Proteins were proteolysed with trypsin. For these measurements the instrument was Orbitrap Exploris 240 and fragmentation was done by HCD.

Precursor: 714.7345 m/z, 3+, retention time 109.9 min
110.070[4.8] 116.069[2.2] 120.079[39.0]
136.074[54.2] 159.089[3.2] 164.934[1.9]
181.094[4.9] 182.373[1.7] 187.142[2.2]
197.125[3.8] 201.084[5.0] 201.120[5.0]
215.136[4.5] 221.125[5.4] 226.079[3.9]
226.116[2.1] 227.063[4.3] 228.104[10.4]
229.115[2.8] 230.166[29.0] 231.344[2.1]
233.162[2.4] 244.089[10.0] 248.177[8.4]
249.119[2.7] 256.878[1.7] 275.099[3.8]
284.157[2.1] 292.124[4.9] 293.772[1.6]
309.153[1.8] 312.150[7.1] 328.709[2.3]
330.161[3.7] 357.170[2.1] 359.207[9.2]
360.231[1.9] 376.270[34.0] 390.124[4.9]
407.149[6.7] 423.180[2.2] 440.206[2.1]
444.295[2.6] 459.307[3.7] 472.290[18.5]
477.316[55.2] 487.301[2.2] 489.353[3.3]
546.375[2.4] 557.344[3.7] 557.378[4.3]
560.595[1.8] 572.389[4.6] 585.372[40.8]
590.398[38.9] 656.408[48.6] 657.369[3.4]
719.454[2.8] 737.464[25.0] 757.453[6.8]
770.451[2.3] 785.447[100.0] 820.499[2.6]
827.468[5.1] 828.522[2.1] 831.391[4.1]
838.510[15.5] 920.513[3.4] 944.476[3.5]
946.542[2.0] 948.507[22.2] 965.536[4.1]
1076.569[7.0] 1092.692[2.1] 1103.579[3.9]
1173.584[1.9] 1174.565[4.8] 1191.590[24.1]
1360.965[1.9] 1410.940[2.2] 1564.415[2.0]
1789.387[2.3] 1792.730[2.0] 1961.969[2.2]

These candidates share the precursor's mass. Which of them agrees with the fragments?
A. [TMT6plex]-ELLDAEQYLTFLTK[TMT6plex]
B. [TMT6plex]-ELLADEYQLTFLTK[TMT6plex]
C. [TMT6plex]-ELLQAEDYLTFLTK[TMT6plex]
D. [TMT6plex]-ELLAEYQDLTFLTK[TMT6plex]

D, peptide [TMT6plex]-ELLAEYQDLTFLTK[TMT6plex].

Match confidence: 0.99
Peak annotations: y1 (376.270); y2 (477.316); y3 (590.398); y4 (737.464); y5 (838.510); b1 (359.207); b2 (472.290); b3 (585.372); b4 (656.408); b5 (785.447); b6 (948.507); b7 (1076.569); b8 (1191.590); y2-18 (459.307); y3-18 (572.389); y4-18 (719.454); y4-18(2+) (360.231); y5-18 (820.499); b8-18 (1173.584); b8-17 (1174.565); a2 (444.295); a3 (557.378); a5 (757.453); a6 (920.513); internal LT-28 (187.142); internal LT-18 (197.125); internal AE (201.084); internal DL-28 (201.120); internal LT (215.136); internal TF-28 (221.125); internal DL (229.115); internal QD (244.089); internal TF (249.119); internal YQ (292.124); internal DLT-18 (312.150); internal DLT (330.161); internal QDL (357.170); internal YQD (407.149); F immonium (120.079); Y immonium (136.074); tag ion (230.166)